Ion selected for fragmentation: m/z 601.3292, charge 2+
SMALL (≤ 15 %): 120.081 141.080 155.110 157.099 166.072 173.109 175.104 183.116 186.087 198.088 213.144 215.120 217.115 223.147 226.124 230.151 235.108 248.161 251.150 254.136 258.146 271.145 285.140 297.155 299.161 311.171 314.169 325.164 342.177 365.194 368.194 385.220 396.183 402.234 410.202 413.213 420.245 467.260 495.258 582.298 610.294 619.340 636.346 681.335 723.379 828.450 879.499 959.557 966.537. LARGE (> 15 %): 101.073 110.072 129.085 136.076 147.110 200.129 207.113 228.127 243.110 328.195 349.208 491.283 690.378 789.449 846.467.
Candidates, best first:
1. GANIGVAQAATTK (prob. 99%)
Chemical formula: C50H88N16O18
Precursor mass error: -2.0 ppm
Share of listed intensity explained: 37%
Bond coverage: 9 of 12
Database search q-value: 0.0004
Protein match: Major cell-binding factor (peb1A, Q0P9X8)
Position in protein: 148-160
Species: Campylobacter jejuni
Measured neutral mass: 1200.644 Da
Fragment matches:
248.161	y2
349.208	y3
420.245	y4
491.283	y5
619.340	y6
690.378	y7
789.449	y8
846.467	y9
959.557	y10
243.110	b3
413.213	b5
230.151	y2-H2O
402.234	y4-H2O
828.450	y9-H2O
495.258	b6-NH3
385.220	a5
342.177	int AQAA

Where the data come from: The biological material was derived from Campylobacter jejuni subsp. jejuni 81116. Recorded for this sample: strain: 81116; genome: CP000814; material: cells; extract: periplasmic proteins (osmotic shock, TCA precipitation); medium: BHI with 5% fetal bovine serum; time: 16-18 h; setting: microaerobic, 37 °C. The protein sample was treated with trypsin for digestion. Data were collected on Q Exactive.